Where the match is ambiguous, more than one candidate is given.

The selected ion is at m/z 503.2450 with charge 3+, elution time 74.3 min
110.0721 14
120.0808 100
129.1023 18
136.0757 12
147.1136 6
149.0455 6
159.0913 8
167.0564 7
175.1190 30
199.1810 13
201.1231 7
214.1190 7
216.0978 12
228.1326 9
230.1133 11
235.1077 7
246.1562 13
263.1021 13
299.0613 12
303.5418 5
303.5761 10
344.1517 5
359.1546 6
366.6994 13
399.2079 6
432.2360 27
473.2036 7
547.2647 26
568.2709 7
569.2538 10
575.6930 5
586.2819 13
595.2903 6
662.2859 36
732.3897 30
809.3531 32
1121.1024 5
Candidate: LNTQEIFDDWAR 0.99
Modified residues: none; Molecular formula: C67H98N18O22; Calculated monoisotopic mass: 1506.7103 Da; Matched intensity: 65%; Cleavages seen: 8 of 11; Protein: Cytoplasmic dynein 1 heavy chain 1 (DYNC1H1, E1BDX8); Taxon: Bos taurus; Observed mass: 1506.713 Da
Peak assignments:
y1: 175.1190
y2: 246.1562
y3: 432.2360
y4: 547.2647
y5: 662.2859
y6: 809.3531
b2: 228.1326
b5: 586.2819
b5-18: 568.2709
b5-17: 569.2538
NT internal: 216.0978
TQ internal: 230.1133
FD-28 internal: 235.1077
FD internal: 263.1021
TQE internal: 359.1546
F immonium: 120.0808
W immonium: 159.0913

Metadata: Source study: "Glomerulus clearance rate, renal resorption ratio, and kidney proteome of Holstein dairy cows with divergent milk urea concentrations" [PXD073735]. The sample originates from Bos taurus. Sample conditions: strain: German Holstein; material: kidney cortex and medulla; medium: total mixed ration, 15% crude protein. Protease: trypsin. Spectra from Q Exactive HF.